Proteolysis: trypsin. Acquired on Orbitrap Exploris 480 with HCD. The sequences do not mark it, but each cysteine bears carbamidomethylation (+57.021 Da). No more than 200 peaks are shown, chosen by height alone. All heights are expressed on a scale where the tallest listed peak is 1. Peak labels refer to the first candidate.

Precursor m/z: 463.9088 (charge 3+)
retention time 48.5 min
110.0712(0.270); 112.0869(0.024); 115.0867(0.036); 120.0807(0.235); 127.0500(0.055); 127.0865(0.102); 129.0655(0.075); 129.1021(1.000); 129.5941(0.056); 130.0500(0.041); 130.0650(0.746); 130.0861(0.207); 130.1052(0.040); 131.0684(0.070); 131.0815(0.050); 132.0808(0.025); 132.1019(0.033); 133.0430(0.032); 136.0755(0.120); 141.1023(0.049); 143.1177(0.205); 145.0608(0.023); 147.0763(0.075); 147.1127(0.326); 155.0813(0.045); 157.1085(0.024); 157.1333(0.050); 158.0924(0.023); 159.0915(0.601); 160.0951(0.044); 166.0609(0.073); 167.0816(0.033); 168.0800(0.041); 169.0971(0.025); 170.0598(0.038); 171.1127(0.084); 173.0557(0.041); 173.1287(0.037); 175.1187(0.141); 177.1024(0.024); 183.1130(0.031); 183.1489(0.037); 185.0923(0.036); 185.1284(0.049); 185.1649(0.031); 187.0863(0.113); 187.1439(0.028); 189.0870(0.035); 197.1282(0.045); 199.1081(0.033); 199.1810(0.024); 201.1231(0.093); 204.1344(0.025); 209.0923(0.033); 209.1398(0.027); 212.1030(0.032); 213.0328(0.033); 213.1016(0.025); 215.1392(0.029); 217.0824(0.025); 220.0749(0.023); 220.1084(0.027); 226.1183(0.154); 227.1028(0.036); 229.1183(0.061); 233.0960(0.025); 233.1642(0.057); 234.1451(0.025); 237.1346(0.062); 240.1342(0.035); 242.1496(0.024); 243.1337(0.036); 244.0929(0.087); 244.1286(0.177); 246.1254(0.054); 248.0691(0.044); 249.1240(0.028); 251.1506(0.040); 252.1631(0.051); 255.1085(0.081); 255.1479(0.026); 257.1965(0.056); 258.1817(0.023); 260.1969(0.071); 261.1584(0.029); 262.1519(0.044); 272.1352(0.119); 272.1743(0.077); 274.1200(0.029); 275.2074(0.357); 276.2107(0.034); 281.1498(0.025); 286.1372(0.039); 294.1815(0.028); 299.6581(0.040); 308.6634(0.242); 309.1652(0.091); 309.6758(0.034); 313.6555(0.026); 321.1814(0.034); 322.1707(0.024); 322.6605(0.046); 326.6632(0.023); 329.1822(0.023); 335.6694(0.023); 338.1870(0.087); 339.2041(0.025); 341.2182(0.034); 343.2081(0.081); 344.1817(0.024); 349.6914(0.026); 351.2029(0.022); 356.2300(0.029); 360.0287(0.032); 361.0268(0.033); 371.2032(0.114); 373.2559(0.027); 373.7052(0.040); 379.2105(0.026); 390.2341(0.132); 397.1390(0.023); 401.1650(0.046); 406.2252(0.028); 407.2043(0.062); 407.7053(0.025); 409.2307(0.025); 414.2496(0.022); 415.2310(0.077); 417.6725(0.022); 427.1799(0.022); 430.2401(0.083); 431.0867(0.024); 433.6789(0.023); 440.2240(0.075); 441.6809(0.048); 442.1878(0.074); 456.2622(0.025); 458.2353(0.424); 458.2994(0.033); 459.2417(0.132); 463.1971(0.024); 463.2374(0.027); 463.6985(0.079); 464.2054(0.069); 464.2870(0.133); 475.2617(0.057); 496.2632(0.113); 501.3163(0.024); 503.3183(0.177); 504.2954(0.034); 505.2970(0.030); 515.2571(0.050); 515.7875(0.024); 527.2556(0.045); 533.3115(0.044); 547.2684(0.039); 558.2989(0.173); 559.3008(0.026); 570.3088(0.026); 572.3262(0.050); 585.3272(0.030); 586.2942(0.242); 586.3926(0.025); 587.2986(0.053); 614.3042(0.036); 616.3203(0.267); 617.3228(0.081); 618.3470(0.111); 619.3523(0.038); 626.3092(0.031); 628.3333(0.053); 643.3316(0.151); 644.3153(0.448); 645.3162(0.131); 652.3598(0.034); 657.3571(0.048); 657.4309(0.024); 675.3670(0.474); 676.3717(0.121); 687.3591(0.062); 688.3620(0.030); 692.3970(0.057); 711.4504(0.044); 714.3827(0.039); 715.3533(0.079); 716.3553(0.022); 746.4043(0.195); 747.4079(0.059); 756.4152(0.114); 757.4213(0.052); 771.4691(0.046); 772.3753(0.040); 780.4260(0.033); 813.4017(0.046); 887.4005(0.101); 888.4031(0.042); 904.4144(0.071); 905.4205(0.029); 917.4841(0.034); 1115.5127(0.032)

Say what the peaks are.
imm. R-NH3 at 112.0869, y1-H2O at 129.1021, y2-NH3(2+) at 129.5941, y1-NH3 at 130.0861, y1 at 147.1127, imm. W at 159.0915, imm. W 13C at 160.0951, b3-H2O(2+) at 177.1024, int AGD at 244.0929, y4(2+) at 252.1631, b2-NH3 at 255.1085, y2-H2O at 257.1965, y2-NH3 at 258.1817, b2 at 272.1352, y2 at 275.2074, y2 13C at 276.2107, int GDL at 286.1372, y5(2+) at 309.6758, b5-H2O(2+) at 313.6555, b5(2+) at 322.6605, y6-H2O(2+) at 329.1822, y6(2+) at 338.1870, a3 at 343.2081, b3 at 371.2032, y7(2+) at 373.7052, y3 at 390.2341, int GDLD at 401.1650, a4 at 430.2401, b4-H2O at 440.2240, b4 at 458.2353, b4 13C at 459.2417, y4 at 503.3183, a5 at 616.3203, a5 13C at 617.3228, y5 at 618.3470, y5 13C at 619.3523, b5-H2O at 626.3092, b5 at 644.3153, b5 13C at 645.3162, y6-H2O at 657.3571, y6 at 675.3670, y6 13C at 676.3717, a6 at 687.3591, a6 13C at 688.3620, b6 at 715.3533, b6 13C at 716.3553, y7 at 746.4043, y7 13C at 747.4079, b7 at 772.3753, b8 at 887.4005, b8 13C at 888.4031, b10 at 1115.5127

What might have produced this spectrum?
DRVSWAGDLDKK
Reliability: 99%

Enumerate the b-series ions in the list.
b2, b3, b4, b5, b6, b7, b8 and b10.

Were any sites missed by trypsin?
2 in total, after R2 and K11.

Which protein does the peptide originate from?
Myelin protein zero-like protein 1 (MPZL1, Q32PI9), residues 105 to 116.

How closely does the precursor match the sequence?
Calculation gives m/z 463.9089, hence an error of -0.2 ppm.